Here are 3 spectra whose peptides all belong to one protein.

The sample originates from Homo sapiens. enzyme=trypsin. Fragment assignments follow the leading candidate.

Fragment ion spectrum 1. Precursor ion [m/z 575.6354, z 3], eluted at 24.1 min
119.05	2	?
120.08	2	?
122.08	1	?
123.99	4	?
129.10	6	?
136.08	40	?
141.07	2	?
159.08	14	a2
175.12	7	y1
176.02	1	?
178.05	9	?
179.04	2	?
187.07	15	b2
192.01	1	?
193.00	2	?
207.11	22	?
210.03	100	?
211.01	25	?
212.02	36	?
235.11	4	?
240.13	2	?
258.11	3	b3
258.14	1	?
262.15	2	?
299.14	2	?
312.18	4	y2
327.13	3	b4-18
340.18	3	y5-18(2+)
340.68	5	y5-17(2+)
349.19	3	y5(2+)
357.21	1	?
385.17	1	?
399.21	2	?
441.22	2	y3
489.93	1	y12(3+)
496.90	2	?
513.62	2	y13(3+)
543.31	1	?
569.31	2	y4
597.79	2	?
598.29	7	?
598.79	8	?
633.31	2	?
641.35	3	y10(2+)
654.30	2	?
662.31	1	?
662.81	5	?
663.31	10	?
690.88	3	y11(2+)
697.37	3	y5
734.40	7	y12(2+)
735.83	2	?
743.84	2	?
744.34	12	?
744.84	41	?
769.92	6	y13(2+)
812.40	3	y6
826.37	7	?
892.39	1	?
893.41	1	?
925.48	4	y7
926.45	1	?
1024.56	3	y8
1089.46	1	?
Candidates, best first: {"DAASVEKVLDQKEHR": "confident"}

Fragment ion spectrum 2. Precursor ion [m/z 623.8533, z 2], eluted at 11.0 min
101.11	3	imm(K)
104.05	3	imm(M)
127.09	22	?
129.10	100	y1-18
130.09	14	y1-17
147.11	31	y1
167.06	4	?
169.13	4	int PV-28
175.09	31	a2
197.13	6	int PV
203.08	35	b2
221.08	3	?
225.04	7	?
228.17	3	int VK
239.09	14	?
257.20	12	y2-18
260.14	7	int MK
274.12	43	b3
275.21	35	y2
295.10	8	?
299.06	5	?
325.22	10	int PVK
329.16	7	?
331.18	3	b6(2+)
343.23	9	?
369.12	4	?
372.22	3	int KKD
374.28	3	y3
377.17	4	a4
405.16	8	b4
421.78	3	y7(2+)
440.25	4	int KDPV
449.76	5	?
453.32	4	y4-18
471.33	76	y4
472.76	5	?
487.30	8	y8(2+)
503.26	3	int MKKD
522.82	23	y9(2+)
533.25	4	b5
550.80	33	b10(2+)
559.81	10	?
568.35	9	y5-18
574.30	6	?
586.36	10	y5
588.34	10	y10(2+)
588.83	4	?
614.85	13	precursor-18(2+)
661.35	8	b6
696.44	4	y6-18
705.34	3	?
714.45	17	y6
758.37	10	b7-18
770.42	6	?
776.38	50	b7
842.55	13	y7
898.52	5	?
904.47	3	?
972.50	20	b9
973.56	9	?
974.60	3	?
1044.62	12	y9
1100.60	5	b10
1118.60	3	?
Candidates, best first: {"AMAMKKDPVKK": "confident"}

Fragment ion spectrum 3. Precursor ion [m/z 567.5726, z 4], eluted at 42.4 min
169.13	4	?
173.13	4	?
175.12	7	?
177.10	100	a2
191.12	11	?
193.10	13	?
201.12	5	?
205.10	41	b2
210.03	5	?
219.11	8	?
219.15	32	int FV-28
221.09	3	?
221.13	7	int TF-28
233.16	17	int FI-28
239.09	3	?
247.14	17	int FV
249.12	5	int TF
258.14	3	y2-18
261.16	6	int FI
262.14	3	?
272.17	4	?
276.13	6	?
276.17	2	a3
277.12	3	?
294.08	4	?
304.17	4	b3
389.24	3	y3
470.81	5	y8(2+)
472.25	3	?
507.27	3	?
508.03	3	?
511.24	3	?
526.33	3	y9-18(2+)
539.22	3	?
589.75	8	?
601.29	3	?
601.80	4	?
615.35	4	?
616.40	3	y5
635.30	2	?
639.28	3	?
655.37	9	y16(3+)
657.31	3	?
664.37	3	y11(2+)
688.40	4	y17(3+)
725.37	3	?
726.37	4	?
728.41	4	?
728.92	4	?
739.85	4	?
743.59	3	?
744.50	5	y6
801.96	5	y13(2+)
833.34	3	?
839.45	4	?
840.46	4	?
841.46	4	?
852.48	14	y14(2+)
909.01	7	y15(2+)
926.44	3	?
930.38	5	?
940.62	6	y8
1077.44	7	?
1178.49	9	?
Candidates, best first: {"GFVFITFKEEEPVKKVLEK": "confident"}

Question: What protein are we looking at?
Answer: Heterogeneous nuclear ribonucleoprotein A/B (HNRNPAB, Q99729).

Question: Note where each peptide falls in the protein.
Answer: DAASVEKVLDQKEHR (119-133), AMAMKKDPVKK (144-154), GFVFITFKEEEPVKKVLEK (196-214).

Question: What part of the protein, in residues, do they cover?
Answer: 45 out of 332 residues (14%).